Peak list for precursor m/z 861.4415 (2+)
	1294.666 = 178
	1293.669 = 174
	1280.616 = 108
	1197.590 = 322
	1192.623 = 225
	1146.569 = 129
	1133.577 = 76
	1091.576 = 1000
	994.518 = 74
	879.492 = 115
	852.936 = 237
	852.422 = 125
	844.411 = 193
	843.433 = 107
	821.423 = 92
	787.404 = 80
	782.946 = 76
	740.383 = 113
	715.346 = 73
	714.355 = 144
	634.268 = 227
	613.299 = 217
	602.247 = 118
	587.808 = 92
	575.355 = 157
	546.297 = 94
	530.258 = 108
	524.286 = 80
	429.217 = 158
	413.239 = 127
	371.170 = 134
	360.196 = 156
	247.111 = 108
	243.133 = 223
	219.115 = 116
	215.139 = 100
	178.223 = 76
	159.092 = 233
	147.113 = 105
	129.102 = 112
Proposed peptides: {"IEWTTPDLGQSALYK": "99%"}
Theoretical neutral mass: 1720.8672 Da
Bond coverage: 7 of 14
Observed mass: 1720.868 Da
Order taken from the database: I1-E2, L8-Y14
Marked peaks:
mz,ion
1091.576,y10
852.936,p-NH3²⁺
159.092,W immonium
1192.623,y11
243.133,b2
613.299,b5-H2O
1294.666,y12 iso1
1293.669,y12
429.217,b3
879.492,y8
740.383,y13²⁺
129.102,y1-H2O
530.258,b4
147.113,y1
215.139,a2
546.297,y10²⁺
587.808,y11-H2O²⁺
994.518,y9

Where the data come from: Conditions of this sample: run type: standard. Fragmentation method: HCD. The peptides are synthetic standards.